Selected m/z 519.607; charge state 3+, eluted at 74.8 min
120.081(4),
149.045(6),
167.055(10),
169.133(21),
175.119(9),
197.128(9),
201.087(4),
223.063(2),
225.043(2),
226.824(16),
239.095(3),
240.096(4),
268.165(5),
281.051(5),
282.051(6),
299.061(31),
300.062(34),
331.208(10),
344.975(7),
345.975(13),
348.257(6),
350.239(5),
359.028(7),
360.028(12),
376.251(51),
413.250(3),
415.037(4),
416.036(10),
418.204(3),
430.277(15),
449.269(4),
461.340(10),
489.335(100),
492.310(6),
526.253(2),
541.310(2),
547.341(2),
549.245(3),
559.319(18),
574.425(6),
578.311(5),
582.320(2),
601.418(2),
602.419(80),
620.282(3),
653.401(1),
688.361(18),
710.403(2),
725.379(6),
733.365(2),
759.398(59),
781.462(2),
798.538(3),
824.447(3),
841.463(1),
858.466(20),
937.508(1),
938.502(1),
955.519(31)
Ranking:
* [TMTpro]-ASDFVLAMGQ[Deamidated]GR - 0.85
* other - 0.15
PTMs: a TMTpro tag on the N-terminus and deamidation on Q10; Chemical formula: C61[13C]7H110N16[15N]2O21S; Intensity explained: 13%; Bonds covered: 8 of 11; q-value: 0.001
Assigned peaks:
376.251: b1
175.119: y1
725.379: b4
348.257: a1
578.311: b3
120.081: F immonium
549.245: y5
418.204: y4
824.447: b5
620.282: y6
733.365: y7

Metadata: The enzyme used for digestion was trypsin. Source instrument: Orbitrap Fusion Lumos.